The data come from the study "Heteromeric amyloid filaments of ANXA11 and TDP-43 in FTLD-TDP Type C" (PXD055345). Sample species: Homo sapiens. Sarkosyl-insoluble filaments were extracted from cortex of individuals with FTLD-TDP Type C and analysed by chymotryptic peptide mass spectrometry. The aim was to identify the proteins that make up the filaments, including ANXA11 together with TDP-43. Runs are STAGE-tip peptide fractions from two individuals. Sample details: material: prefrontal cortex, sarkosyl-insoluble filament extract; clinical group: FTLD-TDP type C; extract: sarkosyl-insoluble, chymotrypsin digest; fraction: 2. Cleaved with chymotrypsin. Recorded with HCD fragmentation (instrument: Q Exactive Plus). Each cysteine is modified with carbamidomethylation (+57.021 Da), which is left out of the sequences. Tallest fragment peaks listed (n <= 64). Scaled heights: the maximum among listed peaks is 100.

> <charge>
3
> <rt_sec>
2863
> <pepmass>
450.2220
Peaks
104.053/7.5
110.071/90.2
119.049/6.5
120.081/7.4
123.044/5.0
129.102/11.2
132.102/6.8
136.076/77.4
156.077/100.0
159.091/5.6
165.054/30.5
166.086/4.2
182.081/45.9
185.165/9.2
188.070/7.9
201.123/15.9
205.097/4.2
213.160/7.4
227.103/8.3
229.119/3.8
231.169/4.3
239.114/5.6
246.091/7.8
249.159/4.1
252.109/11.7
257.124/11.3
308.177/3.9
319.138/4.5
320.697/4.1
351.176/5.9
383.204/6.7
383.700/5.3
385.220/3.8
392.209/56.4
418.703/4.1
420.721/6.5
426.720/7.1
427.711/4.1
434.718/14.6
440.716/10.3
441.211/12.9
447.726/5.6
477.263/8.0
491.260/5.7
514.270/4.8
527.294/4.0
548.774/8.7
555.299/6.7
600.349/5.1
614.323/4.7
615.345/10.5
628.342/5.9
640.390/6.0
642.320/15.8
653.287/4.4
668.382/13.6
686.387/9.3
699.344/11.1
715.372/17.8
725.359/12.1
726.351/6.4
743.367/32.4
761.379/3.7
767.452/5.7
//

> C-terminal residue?
Y, that is, tyrosine.

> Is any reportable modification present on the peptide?
Modifications to report: none.

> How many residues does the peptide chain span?
Residue count: 11.

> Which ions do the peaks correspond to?
182.081  y1
252.109  b2
351.176  b3
434.718  b7^2
491.260  b8^2
548.774  b9^2
110.071  immonium H
136.076  immonium Y

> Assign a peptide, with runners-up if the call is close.
HNVKPEYLDAY
ID confidence: 99%
Alternative assignments: n/a

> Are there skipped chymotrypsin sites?
2 skipped, after Y7 and L8.

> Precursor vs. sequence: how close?
Since the calculated m/z is 450.2226, the error works out to -1.3 ppm.